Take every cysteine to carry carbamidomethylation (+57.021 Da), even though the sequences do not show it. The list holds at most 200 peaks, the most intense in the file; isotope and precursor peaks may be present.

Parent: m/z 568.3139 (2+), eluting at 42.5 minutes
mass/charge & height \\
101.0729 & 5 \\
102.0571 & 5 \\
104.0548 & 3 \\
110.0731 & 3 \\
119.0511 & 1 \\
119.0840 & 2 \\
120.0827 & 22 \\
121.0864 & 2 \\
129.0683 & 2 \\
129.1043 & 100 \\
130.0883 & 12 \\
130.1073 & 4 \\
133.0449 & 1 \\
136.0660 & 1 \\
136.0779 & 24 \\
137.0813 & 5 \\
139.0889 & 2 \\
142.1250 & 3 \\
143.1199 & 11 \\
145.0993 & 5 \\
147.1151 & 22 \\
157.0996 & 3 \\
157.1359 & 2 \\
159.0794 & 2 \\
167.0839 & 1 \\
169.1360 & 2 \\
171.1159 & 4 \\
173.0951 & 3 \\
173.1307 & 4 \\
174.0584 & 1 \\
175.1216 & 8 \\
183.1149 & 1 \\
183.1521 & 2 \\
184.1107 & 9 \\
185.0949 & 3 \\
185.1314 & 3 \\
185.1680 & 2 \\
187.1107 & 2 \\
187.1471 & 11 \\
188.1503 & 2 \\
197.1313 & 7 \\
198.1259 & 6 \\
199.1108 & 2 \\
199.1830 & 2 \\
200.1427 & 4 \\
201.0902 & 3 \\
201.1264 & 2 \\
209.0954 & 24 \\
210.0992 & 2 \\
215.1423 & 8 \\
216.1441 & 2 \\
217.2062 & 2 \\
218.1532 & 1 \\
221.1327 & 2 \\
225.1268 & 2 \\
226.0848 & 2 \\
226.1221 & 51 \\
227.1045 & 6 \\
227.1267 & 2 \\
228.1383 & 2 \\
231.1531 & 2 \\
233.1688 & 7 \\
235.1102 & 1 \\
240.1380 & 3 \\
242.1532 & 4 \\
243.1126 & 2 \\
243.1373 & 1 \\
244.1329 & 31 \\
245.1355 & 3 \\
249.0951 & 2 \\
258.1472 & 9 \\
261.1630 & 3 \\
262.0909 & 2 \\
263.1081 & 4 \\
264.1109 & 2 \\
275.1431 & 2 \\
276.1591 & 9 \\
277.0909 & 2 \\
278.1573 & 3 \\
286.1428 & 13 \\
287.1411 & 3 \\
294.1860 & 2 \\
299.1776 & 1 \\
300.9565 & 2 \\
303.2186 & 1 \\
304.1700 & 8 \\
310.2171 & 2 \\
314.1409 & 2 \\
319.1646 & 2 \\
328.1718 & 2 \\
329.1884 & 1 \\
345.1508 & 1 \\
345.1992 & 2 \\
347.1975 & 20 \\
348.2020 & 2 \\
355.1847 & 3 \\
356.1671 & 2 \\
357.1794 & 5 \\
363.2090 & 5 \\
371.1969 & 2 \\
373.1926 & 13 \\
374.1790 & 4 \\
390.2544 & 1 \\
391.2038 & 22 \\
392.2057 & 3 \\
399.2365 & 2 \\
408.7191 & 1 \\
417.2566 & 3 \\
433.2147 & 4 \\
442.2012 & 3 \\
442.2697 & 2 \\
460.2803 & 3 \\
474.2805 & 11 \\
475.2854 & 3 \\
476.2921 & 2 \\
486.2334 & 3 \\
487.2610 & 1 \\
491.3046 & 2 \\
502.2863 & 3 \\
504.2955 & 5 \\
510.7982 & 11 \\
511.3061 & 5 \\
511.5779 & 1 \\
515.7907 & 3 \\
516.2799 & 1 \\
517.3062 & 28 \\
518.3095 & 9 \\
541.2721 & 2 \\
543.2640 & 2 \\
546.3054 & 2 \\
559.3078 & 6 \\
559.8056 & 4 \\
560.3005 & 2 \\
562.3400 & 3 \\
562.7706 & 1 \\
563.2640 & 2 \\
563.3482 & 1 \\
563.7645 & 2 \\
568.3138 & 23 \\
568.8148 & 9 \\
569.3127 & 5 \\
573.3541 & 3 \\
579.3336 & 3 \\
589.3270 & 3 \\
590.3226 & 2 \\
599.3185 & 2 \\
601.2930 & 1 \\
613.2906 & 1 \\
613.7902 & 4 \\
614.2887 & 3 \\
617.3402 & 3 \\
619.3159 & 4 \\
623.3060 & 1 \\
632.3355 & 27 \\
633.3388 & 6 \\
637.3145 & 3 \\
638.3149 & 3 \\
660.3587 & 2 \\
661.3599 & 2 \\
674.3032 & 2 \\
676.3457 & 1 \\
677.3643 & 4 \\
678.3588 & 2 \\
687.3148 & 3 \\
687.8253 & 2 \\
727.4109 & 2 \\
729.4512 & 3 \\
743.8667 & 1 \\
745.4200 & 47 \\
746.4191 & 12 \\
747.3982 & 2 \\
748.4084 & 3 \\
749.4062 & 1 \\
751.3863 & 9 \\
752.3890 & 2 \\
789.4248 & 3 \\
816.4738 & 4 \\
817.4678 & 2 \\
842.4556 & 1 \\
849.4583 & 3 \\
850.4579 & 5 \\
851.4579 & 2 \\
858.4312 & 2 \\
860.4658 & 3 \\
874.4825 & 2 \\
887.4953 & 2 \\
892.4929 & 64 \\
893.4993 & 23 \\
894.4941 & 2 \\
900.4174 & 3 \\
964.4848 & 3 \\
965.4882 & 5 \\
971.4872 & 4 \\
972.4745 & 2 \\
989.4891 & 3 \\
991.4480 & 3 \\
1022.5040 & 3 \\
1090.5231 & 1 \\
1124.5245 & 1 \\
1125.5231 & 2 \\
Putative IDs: {"DKFLDGLAEK": "99%"}
Elemental formula: C51H82N12O17
Precursor error: +18.6 ppm
Share of listed intensity explained: 63%
Stretches of unproven order: none
Marked peaks: 129.1043 y1-H2O, 892.4929 y8, 226.1221 b2-H2O, 745.4200 y7, 244.1329 b2, 517.3062 y5, 632.3355 y6, 893.4993 y8 M+1, 568.3138 prec^2+, 120.0827 imm. F, 391.2038 b3, 147.1151 y1, 347.1975 y3, 373.1926 b3-H2O, 286.1428 internal LDG, 746.4191 y7 M+1, 130.0883 y1-NH3, 143.1199 internal GL-CO, 510.7982 y9^2+, 276.1591 y2, 258.1472 y2-H2O, 518.3095 y5 M+1, 568.8148 prec^2+ M+1, 233.1688 internal FL-CO, 559.3078 prec-H2O^2+, 633.3388 y6 M+1, 227.1045 b2-NH3, 569.3127 prec^2+ M+2, 357.1794 internal DGLA, 363.2090 a3, 102.0571 imm. E, 171.1159 internal GL, 619.3159 b5, 374.1790 b3-NH3, 433.2147 internal FLDG, 130.1073 y1-H2O M+1, 242.1532 internal GLA, 559.8056 prec-H2O^2+ M+1, 392.2057 b3 M+1, 460.2803 y4, 185.1314 internal LA, 261.1630 internal FL, 201.0902 internal AE, 502.2863 y9-NH3^2+, 173.0951 internal AE-CO, 860.4658 b8, 245.1355 b2 M+1, 789.4248 b7, 157.1359 internal LA-CO, 121.0864 imm. F M+1, 874.4825 y8-H2O, 227.1267 b2-H2O M+1, 371.1969 internal GLAE, 727.4109 y7-H2O, 348.2020 y3 M+1, 972.4745 b9-NH3, 442.2697 y4-H2O, 676.3457 b6, 487.2610 b4-NH3, 842.4556 b8-H2O, 329.1884 y3-H2O
Another precursor seems to contribute: ITLFTCDTADATSKR (3+, m/z 567.29): 175.1216 y1, 215.1423 b2, 303.2186 y2, 390.2544 y3, 491.3046 y4, 562.3400 y5, 677.3643 y6, 748.4084 y7, 849.4583 y8, 964.4848 y9, 1124.5245 y10

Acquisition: Recorded for this sample: material: bacterial cells; medium: meat simulation medium; time: exponential growth phase. Enzyme: trypsin. How were the spectra acquired? On Q Exactive HF-X, using HCD.